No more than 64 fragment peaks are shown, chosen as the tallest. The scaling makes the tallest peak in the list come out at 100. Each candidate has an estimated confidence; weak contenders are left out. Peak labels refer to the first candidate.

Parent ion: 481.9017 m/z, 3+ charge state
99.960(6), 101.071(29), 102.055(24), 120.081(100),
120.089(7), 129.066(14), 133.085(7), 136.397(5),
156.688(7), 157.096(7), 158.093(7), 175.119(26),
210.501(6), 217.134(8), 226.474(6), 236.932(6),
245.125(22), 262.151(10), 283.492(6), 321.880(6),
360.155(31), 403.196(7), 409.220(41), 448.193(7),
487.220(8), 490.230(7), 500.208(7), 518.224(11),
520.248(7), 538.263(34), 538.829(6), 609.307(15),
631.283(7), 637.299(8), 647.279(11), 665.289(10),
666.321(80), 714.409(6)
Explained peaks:
m/z 175.119: y1 +R
m/z 262.151: y2 +S
m/z 409.220: y3 +F
m/z 538.263: y4 +E
m/z 666.321: y6 +GA
m/z 518.224: b5
m/z 665.289: b6 +F
m/z 158.093: y1-17
m/z 245.125: y2-17
m/z 520.248: y4-18
m/z 647.279: b6-18
m/z 157.096: a2
m/z 490.230: a5
m/z 637.299: a6
m/z 101.071: int. GA-28
m/z 129.066: int. GA
m/z 360.155: int. PFD
m/z 102.055: immonium E
m/z 120.081: immonium F
Candidate: SPFDAFLGAEFSR
Match probability: 0.99
Modifications: none | Formula: C67H94N16O20 | Theoretical neutral mass: 1442.6830 Da | Bonds covered: 7 of 12 | Order not fixed by the main ion series: S1-A5, G8-A9

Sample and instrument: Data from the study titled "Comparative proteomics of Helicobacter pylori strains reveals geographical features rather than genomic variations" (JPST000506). The sample was digested using trypsin.